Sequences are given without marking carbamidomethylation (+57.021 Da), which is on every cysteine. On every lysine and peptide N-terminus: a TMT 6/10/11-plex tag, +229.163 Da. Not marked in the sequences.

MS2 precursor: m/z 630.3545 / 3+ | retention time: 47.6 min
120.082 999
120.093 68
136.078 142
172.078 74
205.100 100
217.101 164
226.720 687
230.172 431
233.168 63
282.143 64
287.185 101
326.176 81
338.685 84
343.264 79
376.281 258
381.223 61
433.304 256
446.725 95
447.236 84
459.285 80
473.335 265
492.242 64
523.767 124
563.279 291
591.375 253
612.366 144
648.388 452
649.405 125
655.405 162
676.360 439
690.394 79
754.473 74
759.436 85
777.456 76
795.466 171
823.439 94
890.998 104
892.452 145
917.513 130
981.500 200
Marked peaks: 376.281 (y1 +K), 433.304 (y2 +G), 591.375 (y4 +GT), 648.388 (y5 +G), 795.466 (y6 +F), 492.242 (b2 +M(ox)D), 563.279 (b3 +A), 676.360 (b4 +L), 823.439 (b5 +F), 981.500 (b7 +SA), 287.185 (y4-H2O++), 777.456 (y6-H2O), 690.394 (y12-H2O++), 612.366 (b4-CH4SO), 759.436 (b5-CH4SO), 892.452 (b6-H2O), 917.513 (b7-CH4SO), 205.100 (FG internal), 447.236 (DALF internal), 120.082 (Imm-F), 230.172 (cleaved tag)
Sequences that fit:
- M(ox)DALFSALFGGTGK (99%)
Chemical formula: C80[13C]8H139N17[15N]2O24S
Calculated mass: 1888.0170 Da
Share of listed intensity explained: 65%
Bonds covered: 10 of 13
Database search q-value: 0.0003
Observed mass: 1888.042 Da
Order not shown by the fragments: M1-D2, S6-A7, G11-T12

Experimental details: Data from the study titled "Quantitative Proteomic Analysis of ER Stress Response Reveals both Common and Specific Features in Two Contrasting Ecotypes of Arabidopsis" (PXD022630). Biological source: Arabidopsis thaliana. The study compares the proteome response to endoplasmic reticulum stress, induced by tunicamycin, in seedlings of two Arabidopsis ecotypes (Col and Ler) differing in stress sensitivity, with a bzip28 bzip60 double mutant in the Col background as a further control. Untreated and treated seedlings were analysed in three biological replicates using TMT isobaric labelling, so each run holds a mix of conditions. The sample: material: whole seedlings. Proteins were proteolysed with trypsin. Setup: Q Exactive, HCD.